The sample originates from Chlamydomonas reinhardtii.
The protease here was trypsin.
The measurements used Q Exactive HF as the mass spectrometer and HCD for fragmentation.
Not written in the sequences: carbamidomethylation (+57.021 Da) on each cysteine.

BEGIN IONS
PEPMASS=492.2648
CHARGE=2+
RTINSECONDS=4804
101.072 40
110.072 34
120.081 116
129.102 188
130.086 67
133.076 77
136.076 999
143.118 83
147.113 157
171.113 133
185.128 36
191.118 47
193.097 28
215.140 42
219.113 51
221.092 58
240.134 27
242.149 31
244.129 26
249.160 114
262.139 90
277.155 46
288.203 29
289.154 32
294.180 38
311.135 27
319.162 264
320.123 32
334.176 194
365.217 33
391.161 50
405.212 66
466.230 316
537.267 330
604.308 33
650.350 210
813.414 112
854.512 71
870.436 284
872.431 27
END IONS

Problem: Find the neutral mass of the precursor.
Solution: It comes to 982.515 Da, via (m/z − 1.00728) × 2.

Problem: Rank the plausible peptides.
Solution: LGYLAFGDK
How sure: almost certain
Alternatives: nothing close

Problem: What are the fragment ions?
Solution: imm(F) = 120.081, y(1)-18 = 129.102, y(1)-17 = 130.086, imm(Y) = 136.076, a(2) = 143.118, y(1) = 147.113, b(2) = 171.113, LA internal = 185.128, AF-28 internal = 191.118, GY-28 internal = 193.097, AF internal = 219.113, GY internal = 221.092, y(2)-18 = 244.129, YL-28 internal = 249.160, y(2) = 262.139, YL internal = 277.155, y(3) = 319.162, FGD internal = 320.123, b(3) = 334.176, AFGD internal = 391.161, GYLA internal = 405.212, y(4) = 466.230, y(5) = 537.267, y(6) = 650.350, y(7) = 813.414, y(8) = 870.436